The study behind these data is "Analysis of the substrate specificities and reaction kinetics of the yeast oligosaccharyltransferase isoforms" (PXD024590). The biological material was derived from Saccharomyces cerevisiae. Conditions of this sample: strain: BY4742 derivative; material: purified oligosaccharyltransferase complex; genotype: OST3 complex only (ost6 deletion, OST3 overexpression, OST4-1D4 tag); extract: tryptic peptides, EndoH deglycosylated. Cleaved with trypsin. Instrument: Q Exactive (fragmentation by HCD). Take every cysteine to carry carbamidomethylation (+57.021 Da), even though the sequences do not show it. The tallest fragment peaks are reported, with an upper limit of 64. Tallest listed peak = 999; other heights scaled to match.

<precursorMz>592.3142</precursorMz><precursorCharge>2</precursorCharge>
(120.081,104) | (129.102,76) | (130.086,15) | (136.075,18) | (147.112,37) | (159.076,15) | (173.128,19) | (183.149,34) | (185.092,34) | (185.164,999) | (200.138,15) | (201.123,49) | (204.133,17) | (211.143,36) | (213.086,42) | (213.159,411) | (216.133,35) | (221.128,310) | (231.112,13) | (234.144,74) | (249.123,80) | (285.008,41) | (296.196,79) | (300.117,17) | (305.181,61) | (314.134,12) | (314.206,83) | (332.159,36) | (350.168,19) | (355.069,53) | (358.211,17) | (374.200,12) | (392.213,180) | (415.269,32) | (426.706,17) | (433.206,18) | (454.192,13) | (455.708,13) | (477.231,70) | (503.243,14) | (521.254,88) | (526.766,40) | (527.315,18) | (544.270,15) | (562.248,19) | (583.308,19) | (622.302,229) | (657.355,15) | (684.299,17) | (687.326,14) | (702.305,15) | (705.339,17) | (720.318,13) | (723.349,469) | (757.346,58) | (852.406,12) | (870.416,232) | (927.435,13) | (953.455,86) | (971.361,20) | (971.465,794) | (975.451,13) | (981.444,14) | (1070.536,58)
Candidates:
* LVTFTTESASK, 0.99
PTMs: none; Precursor error: +0.5 ppm; Explained intensity: 88%; Protein match: Nucleoporin NUP100/NSP100 (NUP100, Q02629); Protein's organism: Saccharomyces cerevisiae; Neutral mass: 1182.614 Da; Residues the ladder does not order: none
Matched peaks:
m/z 185.164: a2
m/z 971.465: y9
m/z 723.349: y7
m/z 213.159: b2
m/z 221.128: internal TF-CO
m/z 870.416: y8
m/z 622.302: y6
m/z 392.213: y4
m/z 120.081: imm(F)
m/z 521.254: y5
m/z 953.455: y9-H2O
m/z 314.206: b3
m/z 249.123: internal TF
m/z 296.196: b3-H2O
m/z 129.102: y1-H2O
m/z 234.144: y2
m/z 477.231: y9-H2O 2+
m/z 305.181: y3
m/z 1070.536: y10
m/z 201.123: internal VT
m/z 526.766: y10-H2O 2+
m/z 147.112: y1
m/z 332.159: internal TFT-H2O
m/z 216.133: y2-H2O
m/z 350.168: internal TFT
m/z 173.128: internal VT-CO
m/z 583.308: precursor-H2O 2+
m/z 426.706: y8-H2O 2+
m/z 705.339: y7-H2O
m/z 159.076: internal SA
m/z 130.086: y1-NH3
m/z 503.243: y5-H2O
m/z 231.112: internal TF-H2O
m/z 374.200: y4-H2O
m/z 852.406: y8-H2O